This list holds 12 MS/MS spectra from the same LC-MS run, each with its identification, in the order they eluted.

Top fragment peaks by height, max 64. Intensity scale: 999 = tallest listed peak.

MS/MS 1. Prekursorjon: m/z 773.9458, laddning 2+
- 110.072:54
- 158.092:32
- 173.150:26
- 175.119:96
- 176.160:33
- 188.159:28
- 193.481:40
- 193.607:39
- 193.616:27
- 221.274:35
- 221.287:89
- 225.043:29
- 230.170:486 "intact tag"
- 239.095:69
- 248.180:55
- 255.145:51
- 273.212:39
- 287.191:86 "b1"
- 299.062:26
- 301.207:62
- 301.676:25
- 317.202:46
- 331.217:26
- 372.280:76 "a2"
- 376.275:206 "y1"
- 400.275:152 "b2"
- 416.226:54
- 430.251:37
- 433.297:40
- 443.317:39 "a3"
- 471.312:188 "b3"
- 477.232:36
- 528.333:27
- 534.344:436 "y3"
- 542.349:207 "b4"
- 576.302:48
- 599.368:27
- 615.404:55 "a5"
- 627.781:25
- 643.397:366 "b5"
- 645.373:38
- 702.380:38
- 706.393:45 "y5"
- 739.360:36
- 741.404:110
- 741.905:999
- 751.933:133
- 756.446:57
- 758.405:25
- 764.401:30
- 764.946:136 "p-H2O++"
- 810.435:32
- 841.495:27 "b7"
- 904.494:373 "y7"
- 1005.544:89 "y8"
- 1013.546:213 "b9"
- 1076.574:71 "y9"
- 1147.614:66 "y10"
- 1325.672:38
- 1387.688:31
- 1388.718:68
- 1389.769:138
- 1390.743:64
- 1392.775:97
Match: (tmt)-GLAATPTGDGTK(tmt)
How sure: 0.98
Source protein: NADH-quinone oxidoreductase subunit F (DQK91_11055, A0A6P1ZG62) | Protein positions: 229-240 | Order taken from the database: P6-T7, G8-D9, G10-T11

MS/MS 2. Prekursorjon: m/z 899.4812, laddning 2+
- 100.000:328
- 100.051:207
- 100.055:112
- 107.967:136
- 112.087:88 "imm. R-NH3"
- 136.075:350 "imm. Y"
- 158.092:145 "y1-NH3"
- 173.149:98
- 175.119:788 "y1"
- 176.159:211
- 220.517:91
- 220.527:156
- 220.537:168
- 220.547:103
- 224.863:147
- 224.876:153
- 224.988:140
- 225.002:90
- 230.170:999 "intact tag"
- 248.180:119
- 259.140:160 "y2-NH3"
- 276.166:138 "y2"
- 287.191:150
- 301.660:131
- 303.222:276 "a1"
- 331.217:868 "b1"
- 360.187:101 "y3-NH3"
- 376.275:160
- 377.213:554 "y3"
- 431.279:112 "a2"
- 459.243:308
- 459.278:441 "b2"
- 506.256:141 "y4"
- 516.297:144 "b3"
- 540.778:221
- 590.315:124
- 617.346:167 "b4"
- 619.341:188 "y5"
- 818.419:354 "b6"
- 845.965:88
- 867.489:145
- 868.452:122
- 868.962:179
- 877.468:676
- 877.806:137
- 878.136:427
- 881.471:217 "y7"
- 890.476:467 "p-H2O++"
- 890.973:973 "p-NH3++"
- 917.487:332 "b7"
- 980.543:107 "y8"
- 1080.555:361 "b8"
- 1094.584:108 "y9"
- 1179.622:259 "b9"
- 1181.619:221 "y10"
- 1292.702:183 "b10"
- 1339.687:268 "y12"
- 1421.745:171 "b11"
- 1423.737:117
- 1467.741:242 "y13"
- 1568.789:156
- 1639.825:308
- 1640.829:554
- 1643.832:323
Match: (tmt)-TQGTSNVYVLETTR
How sure: 0.99
Source protein: Uncharacterized protein (E8L03_19445, A0ABX6NJX2) | Protein positions: 59-72 | Order taken from the database: none

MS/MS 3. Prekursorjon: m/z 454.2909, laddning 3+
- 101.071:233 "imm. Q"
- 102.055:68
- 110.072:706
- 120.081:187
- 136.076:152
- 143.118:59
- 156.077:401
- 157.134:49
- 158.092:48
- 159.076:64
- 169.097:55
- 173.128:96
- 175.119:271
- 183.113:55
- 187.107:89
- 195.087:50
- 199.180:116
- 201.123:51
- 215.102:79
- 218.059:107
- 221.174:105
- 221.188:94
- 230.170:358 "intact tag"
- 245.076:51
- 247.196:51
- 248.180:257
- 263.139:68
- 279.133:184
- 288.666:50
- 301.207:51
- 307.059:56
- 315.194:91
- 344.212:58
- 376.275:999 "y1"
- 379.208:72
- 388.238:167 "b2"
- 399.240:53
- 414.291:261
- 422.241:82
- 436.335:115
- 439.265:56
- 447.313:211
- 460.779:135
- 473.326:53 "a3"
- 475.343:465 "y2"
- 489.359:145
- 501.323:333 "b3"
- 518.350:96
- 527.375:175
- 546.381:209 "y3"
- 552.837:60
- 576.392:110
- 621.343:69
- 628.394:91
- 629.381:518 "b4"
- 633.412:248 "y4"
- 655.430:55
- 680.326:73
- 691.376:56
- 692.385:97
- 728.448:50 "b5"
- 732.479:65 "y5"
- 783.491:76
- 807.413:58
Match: (tmt)-GTLQVSAVK(tmt)
How sure: 0.99
Source protein: Chaperonin GroEL (groL, A0A6P1ZMB9) | Protein positions: 268-276 | Order taken from the database: G1-T2

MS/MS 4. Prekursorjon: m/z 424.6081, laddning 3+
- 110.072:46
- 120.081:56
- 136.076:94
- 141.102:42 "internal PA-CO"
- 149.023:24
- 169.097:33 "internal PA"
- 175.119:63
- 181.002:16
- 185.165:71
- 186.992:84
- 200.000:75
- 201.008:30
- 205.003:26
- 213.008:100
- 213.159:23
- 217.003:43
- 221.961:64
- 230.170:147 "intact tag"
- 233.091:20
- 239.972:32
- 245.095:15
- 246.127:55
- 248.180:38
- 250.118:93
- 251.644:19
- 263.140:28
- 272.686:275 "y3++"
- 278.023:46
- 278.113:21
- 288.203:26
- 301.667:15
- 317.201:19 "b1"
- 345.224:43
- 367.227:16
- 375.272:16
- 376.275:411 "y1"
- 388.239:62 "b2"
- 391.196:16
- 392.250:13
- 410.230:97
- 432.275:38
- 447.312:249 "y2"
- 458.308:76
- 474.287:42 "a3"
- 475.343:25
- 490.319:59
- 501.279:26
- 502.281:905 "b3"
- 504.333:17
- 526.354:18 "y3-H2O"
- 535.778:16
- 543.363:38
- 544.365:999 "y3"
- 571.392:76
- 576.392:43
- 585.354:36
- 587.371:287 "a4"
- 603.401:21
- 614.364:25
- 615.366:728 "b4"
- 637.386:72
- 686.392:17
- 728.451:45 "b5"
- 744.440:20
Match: (tmt)-SANIIPAK(tmt)
How sure: 0.99
Source protein: Beta sliding clamp (DQK91_03980, A0A6P1ZNG6) | Protein positions: 17-24 | Order taken from the database: none

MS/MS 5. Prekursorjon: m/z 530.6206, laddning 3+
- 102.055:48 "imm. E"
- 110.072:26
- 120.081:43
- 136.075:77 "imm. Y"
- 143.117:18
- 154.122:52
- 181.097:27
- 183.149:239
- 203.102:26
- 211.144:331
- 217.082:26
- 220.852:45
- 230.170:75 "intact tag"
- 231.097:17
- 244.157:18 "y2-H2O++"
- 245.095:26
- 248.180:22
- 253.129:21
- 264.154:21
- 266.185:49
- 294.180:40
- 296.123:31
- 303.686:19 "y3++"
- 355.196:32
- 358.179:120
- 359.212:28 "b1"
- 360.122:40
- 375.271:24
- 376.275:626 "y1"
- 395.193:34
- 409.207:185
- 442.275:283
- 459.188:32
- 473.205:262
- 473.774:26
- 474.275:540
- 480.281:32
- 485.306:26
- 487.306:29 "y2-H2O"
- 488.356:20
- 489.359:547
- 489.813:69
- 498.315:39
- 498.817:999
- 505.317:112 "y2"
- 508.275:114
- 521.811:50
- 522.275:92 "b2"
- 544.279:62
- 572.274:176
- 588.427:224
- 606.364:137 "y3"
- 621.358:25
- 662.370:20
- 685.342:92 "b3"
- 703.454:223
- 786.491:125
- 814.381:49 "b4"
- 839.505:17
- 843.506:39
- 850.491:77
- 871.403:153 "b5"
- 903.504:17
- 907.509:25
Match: (tmt)-EYYEGLTEK(tmt)
How sure: 0.99
Source protein: sulfate adenylyltransferase (sat, A0A6P1ZKR7) | Protein positions: 405-413 | Order taken from the database: none

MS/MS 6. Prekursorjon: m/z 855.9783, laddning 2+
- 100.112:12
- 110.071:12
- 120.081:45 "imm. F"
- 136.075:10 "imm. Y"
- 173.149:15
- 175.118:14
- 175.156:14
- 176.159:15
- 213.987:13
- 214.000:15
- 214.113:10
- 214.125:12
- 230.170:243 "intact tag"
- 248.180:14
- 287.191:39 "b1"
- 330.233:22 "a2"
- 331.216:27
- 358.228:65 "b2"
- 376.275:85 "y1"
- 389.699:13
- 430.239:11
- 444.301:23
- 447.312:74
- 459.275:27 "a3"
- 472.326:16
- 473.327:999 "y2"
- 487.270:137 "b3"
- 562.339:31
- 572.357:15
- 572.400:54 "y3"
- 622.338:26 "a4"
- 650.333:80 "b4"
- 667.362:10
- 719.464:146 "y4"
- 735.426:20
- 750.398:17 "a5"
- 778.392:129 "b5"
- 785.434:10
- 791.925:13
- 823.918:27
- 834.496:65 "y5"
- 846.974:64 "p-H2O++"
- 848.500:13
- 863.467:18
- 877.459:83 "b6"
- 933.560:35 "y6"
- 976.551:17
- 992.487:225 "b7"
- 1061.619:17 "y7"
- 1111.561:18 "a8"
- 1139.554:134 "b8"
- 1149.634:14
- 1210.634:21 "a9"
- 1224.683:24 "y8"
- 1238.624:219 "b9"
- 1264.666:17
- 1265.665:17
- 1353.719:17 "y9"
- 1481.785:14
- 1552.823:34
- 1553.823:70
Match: (tmt)-GAEYQVDFVPK(tmt)
How sure: 0.99
Source protein: P-II family nitrogen regulator (DQK91_05085, A0A6P1ZKB1) | Protein positions: 48-58 | Order taken from the database: none
Probably co-isolated: (tmt)-TLQYLSVDDAK(tmt), charge 2, m/z 855.99; its peaks: b2 444.301, y2 447.312, y3 562.339, b3 572.357, b4 735.426, b5 848.500, y6 863.467, y7 976.551, b8 1149.634, b9 1264.666

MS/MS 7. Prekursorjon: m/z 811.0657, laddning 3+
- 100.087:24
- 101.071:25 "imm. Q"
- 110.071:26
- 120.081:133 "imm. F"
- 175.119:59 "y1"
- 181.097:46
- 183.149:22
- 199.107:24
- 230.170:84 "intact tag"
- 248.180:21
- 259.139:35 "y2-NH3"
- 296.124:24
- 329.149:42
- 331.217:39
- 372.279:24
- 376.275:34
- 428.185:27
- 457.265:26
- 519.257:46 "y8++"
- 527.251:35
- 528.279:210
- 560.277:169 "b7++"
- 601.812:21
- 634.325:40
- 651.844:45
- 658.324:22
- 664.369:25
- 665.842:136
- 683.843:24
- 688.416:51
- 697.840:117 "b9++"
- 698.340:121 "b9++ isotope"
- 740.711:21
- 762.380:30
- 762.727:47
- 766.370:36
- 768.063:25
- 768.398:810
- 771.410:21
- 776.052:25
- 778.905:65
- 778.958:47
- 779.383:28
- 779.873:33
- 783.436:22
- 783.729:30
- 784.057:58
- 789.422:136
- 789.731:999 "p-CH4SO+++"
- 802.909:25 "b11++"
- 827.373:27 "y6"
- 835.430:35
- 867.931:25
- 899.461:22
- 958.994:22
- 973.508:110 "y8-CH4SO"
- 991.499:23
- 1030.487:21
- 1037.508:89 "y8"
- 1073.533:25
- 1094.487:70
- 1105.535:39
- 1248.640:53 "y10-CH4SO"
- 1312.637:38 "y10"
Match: (tmt)-M(ox)LRPTC(cam)DFQPLEQFM(ox)TR
How sure: 0.90
Order taken from the database: M1-D7, F8-Q9, P10-L11, E12-T16

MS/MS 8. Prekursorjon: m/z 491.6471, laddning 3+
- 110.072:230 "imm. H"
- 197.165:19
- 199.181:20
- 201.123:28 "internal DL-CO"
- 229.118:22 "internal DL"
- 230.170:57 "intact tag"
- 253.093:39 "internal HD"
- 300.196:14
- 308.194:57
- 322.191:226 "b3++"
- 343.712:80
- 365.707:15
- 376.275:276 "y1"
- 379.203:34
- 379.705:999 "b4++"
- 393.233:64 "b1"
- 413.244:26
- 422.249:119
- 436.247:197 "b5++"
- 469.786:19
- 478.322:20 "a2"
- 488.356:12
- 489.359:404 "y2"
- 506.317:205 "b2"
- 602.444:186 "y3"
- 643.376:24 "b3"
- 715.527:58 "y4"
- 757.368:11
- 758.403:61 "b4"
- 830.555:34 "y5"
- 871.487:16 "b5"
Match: (tmt)-YIHDLLLK(tmt)
How sure: 0.99
Source protein: Phosphate starvation-inducible protein PhoH (DQK91_19915, A0A6P1ZCR4) | Protein positions: 262-269 | Order taken from the database: none

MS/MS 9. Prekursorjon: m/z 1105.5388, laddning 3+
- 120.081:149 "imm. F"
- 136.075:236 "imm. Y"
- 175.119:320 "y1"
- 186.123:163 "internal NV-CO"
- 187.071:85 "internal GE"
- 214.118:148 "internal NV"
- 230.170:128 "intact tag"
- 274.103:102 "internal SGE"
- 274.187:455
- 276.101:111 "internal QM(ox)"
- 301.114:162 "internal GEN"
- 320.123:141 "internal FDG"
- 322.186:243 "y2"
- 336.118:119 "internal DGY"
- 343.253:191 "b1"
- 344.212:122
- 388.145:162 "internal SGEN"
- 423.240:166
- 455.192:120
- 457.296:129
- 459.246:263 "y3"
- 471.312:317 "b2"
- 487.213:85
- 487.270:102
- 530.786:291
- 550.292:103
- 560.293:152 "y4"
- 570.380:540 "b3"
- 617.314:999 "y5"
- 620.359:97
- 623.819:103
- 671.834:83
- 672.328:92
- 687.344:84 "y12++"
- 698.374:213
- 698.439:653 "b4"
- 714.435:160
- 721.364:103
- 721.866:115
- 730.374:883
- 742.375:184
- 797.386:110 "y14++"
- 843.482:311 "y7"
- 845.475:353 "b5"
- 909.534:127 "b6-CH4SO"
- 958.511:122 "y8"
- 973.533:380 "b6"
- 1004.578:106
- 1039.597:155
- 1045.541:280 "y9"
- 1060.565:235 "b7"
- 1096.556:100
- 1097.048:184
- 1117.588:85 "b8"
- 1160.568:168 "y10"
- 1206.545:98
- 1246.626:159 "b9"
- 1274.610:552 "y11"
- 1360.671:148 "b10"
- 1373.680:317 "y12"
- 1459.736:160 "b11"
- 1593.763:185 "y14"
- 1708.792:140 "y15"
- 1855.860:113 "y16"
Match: (tmt)-LQVQM(ox)QSGENVFDGYVNDSDLIGTHFR
How sure: 0.99
Order taken from the database: G14-Y15

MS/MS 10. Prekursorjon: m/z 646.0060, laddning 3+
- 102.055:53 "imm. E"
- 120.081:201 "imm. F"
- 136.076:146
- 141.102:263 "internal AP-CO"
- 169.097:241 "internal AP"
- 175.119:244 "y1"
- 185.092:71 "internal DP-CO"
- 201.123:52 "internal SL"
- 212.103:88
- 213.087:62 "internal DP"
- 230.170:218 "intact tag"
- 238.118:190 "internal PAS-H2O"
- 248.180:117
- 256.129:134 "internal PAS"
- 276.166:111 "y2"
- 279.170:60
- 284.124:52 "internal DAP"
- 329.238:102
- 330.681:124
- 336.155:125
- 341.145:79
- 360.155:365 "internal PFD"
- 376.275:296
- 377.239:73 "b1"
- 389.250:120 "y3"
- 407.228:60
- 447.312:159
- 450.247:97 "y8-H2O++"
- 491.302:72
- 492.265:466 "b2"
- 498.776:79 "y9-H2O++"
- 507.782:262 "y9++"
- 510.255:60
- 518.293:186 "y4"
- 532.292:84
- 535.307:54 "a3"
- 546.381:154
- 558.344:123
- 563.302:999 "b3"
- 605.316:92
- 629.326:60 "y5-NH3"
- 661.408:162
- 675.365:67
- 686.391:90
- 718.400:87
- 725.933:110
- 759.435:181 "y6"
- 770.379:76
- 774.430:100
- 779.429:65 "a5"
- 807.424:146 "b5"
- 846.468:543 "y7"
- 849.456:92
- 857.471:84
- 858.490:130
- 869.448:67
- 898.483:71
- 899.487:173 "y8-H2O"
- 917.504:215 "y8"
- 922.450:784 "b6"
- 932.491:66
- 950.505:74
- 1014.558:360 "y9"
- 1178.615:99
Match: (tmt)-FDAPFDPASLQEITR
How sure: 0.99
Source protein: Multifunctional fusion protein (bioA, A0ABX6NDY8) | Protein positions: 421-435 | Order taken from the database: P4-F5, L10-Q11

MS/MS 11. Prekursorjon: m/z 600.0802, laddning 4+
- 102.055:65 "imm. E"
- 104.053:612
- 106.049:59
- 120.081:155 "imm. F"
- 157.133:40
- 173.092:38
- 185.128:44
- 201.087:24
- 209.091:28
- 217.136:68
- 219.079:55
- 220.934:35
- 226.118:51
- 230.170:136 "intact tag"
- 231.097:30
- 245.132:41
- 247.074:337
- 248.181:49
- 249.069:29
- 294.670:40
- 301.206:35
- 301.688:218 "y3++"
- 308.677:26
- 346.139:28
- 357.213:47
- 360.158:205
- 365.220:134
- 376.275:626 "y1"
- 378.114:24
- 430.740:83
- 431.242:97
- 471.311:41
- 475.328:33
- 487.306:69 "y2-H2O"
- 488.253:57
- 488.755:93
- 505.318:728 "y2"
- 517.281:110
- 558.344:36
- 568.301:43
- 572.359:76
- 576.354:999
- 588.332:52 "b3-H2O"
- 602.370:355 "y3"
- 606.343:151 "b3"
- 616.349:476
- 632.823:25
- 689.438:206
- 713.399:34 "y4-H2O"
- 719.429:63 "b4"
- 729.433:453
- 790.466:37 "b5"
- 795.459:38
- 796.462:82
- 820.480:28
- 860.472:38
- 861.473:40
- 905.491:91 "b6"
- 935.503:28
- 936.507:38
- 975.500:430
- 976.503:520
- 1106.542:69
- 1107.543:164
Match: (tmt)-FQTLADFTEITAVEPEK(tmt)
How sure: 0.90
Source protein: Large ribosomal subunit protein uL2 (rplB, A0A6P1ZCN1) | Protein positions: 15-31 | Order taken from the database: F1-T3, F7-E14

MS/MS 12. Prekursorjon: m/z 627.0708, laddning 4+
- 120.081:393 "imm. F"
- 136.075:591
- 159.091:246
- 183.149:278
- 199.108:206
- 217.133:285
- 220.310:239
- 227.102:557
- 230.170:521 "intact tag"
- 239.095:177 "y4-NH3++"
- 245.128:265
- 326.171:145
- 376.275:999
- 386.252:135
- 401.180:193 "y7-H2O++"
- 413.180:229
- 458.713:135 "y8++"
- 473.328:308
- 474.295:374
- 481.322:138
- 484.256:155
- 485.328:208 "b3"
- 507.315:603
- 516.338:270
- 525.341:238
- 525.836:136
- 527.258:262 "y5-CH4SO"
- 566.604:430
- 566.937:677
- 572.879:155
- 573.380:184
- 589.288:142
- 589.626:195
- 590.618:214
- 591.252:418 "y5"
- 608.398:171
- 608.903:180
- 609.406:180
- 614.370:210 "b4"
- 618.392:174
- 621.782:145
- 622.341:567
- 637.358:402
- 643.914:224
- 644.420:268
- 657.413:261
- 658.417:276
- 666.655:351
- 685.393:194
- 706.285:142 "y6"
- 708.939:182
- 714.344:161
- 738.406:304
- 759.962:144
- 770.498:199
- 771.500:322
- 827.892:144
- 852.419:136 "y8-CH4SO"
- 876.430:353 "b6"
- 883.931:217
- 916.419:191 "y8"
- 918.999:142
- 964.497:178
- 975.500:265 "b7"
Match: (tmt)-LAAEM(ox)DVPFLGSIPIDPDM(ox)GR
How sure: 0.90
Source protein: Iron-sulfur cluster carrier protein (DQK91_17290, A0A6P1ZEL3) | Protein positions: 233-253 | Order taken from the database: L1-A3, M5-D6, P8-I13, P14-I15, P17-R21

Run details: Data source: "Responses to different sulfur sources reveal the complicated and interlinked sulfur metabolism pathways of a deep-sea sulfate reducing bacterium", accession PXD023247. The sample was prepared from Oceanidesulfovibrio marinus. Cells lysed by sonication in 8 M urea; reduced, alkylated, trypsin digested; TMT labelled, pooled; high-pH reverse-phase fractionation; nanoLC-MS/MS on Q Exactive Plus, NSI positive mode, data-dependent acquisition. Experimental condition: run type: fraction series; strain: CS1; material: cells. Cleavage enzyme: trypsin. For these measurements the instrument was Q Exactive Plus and fragmentation was done by HCD.